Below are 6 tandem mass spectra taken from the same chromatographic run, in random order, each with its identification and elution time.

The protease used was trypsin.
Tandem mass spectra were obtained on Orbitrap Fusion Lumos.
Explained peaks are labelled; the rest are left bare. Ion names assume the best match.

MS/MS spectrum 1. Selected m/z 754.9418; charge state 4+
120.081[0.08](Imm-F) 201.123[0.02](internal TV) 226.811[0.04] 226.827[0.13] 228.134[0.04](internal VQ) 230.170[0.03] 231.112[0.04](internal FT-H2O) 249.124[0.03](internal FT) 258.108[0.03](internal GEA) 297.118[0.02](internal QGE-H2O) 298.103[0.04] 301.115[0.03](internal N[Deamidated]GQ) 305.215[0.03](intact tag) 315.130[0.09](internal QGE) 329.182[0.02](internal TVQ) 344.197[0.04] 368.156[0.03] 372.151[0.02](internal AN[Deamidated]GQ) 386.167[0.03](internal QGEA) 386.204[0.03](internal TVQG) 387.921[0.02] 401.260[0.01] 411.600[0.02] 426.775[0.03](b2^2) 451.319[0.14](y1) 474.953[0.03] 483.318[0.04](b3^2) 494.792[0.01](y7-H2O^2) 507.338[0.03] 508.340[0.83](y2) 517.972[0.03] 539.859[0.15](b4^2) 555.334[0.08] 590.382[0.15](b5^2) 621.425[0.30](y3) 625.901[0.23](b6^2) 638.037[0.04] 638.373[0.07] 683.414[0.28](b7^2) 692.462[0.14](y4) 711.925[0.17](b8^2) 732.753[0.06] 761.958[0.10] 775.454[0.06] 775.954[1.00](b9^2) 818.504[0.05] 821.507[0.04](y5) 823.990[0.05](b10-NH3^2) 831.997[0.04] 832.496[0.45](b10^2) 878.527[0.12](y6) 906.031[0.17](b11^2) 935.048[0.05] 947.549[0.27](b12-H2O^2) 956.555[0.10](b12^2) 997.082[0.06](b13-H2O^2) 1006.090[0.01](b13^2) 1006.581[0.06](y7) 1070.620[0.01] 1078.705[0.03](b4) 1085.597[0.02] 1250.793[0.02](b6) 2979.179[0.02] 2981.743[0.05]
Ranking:
#1 [TMTpro]-K[TMTpro]DLLTAN[Deamidated]GQIFTVQGEAIGK[TMTpro] (99%)
Elution time: 80.5 minutes

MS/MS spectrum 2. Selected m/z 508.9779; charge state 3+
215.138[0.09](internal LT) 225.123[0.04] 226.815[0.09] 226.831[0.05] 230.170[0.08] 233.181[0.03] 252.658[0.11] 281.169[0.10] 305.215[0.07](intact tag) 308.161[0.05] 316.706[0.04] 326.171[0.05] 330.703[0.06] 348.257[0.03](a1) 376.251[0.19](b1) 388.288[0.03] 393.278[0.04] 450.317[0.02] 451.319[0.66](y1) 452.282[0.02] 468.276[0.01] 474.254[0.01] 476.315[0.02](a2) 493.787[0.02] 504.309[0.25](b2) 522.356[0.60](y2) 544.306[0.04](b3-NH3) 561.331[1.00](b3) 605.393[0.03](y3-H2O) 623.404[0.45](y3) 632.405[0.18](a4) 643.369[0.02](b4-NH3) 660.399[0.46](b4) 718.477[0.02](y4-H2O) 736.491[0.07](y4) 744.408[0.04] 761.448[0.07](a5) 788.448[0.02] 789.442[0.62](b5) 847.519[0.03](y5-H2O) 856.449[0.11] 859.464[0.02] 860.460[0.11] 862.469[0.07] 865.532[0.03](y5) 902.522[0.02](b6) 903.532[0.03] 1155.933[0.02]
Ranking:
#1 [TMTpro]-AQGVQ[Deamidated]LTAK[TMTpro] (99%)
Elution time: 53.7 minutes

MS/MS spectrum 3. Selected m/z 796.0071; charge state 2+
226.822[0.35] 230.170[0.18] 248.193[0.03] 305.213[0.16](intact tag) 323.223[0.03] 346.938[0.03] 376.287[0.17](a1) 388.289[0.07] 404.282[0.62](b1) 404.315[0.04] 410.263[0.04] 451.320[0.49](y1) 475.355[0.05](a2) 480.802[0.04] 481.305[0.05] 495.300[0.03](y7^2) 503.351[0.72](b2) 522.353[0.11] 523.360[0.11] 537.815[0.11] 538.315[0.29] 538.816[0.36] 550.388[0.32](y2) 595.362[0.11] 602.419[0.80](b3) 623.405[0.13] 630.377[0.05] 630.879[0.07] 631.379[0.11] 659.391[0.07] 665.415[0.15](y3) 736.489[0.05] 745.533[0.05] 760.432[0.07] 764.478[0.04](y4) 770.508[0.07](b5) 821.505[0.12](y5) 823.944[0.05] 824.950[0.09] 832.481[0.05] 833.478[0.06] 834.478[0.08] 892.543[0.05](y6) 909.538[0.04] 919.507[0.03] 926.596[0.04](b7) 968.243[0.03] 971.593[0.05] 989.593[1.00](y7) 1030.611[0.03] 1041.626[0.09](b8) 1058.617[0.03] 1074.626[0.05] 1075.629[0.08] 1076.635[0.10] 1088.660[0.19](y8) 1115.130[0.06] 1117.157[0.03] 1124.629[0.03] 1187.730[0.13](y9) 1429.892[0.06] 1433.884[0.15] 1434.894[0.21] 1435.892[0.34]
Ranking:
#1 [TMTpro]-VVVPAGVDVK[TMTpro] (99%)
Elution time: 67.9 minutes

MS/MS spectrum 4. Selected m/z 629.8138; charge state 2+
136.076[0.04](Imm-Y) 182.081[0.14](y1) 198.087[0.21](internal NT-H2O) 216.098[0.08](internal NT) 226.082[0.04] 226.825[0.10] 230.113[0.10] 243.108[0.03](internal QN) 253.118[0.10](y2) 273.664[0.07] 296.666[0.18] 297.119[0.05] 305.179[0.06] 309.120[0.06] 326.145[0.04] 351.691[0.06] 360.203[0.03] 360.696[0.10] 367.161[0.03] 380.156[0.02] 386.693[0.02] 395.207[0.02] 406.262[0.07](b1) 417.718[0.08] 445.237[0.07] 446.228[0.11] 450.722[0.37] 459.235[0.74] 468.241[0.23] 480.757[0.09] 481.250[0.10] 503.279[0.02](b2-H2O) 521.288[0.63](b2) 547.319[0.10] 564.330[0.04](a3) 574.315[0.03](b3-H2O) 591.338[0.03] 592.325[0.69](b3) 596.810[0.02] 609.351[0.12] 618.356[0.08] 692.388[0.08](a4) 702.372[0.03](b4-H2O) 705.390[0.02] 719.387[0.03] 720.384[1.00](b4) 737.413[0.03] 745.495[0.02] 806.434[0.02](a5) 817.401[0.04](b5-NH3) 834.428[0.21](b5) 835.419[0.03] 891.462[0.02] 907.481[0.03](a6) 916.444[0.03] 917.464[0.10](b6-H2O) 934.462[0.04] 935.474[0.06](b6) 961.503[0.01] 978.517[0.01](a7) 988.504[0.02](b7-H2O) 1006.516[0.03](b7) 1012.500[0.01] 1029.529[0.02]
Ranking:
#1 [TMTpro]-TDAQNTAAY (99%)
Elution time: 37.9 minutes

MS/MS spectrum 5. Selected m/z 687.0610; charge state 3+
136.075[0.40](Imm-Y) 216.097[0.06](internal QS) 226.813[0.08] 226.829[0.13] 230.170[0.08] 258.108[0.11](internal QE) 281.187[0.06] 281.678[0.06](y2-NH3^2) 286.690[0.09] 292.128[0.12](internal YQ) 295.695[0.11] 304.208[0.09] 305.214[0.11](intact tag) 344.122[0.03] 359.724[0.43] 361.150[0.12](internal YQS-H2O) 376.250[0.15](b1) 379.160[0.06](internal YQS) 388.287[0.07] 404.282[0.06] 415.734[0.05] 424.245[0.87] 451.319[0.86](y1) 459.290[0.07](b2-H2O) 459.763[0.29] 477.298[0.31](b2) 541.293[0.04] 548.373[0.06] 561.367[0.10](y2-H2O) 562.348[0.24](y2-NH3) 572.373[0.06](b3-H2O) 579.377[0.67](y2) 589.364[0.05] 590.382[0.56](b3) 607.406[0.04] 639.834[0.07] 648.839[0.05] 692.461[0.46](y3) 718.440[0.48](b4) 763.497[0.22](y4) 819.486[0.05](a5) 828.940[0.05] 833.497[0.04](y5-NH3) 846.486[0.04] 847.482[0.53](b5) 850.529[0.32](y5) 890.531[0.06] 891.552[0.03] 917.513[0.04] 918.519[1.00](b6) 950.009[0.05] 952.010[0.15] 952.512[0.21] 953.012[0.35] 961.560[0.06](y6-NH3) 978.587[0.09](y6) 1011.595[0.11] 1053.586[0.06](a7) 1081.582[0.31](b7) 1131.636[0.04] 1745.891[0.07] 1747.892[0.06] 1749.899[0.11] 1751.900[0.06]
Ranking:
#1 [TMTpro]-ATLQEAYQSALQK[TMTpro] (99%)
Elution time: 71.1 minutes

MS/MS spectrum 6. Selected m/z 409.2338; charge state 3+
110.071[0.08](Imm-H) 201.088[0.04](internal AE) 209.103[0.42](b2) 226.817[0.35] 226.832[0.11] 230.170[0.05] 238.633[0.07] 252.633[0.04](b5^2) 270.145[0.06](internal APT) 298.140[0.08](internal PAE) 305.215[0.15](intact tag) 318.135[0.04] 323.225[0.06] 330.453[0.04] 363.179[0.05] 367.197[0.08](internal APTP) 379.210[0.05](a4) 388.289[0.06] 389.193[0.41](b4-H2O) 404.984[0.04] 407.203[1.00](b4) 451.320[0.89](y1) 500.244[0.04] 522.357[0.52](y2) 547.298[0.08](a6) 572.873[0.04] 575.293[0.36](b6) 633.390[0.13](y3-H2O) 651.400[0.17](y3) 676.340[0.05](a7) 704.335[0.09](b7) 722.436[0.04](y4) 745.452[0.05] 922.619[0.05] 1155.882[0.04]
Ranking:
#1 HAPTPAEAK[TMTpro] (99%)
Elution time: 26.4 minutes